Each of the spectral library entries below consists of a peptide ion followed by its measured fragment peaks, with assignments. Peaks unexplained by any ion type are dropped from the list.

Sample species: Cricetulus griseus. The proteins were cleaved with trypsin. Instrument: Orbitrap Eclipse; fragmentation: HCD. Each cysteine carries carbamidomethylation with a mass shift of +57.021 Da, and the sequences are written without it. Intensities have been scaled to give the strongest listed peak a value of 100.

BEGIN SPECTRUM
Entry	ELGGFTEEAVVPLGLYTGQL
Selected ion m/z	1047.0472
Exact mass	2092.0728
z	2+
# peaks
186.09, 9 internal GQ
197.13, 4 internal VP
242.15, 7 y2-H2O+
243.13, 12 b2+
260.16, 5 y2+
265.12, 4 internal YT
268.17, 12 internal PLG
287.13, 10 internal TGQ
300.16, 7 b3+
317.18, 7 y3+
339.17, 6 b4-H2O+
381.25, 12 internal PLGL
401.20, 4 y4-NH3+
418.23, 11 y4+
435.22, 3 internal GLYT
450.20, 7 internal YTGQ
486.23, 5 b5-H2O+
544.31, 15 internal PLGLY
563.28, 3 y5-H2O+
581.29, 13 y5+
587.28, 6 b6-H2O+
645.36, 8 internal PLGLYT
716.33, 6 b7-H2O+
734.33, 7 b7+
751.40, 4 y7+
845.37, 6 b8-H2O+
863.38, 5 b8+
916.41, 9 b9-H2O+
934.42, 15 b9+
943.53, 6 y9-H2O+
944.52, 8 y9-NH3+
961.54, 100 y9+
1015.47, 11 b10-H2O+
1033.48, 23 b10+
1060.60, 17 y10+
1114.55, 10 b11-H2O+
1132.55, 20 b11+
1512.79, 4 b15+
END SPECTRUM
Confidence in the match: 99%

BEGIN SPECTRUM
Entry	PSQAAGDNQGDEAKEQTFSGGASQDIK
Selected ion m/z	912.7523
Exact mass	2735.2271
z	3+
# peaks
157.10, 17 a2+
185.09, 17 b2+
216.10, 13 internal SQ
260.20, 53 y2+
287.14, 10 internal SQA
295.14, 45 b3-H2O+
313.15, 43 b3+
331.13, 10 internal SQD
356.19, 11 a4+
375.22, 17 y3+
384.19, 58 b4+
427.23, 10 a5+
455.23, 34 b5+
487.25, 56 internal KEQT
590.32, 19 y5+
627.28, 31 b7+
718.37, 11 y7+
741.32, 12 b8+
748.37, 14 y14++
775.40, 41 y8+
783.89, 24 y15++
848.41, 11 y16++
862.43, 66 y9+
869.38, 14 b9+
906.75, 28 parent-H2O+++
907.08, 56 parent-NH3+++
934.44, 25 y18++
1009.50, 44 y10+
1041.43, 14 b11+
1055.49, 48 y20++
1110.54, 53 y11+
1113.00, 27 y21++
1133.00, 14 y22-NH3++
1141.51, 90 y22++
1168.52, 19 y23-NH3++
1170.47, 13 b12+
1177.03, 100 y23++
1203.55, 11 y24-H2O++
1212.55, 70 y24++
1221.57, 11 y12-NH3+
1230.52, 14 b25-NH3++
1238.60, 21 y12+
1239.03, 23 b25++
1241.51, 15 b13+
1268.07, 17 y25-NH3++
1276.57, 10 y25++
1320.10, 38 y26++
1367.65, 30 y13+
END SPECTRUM
Confidence in the match: 99%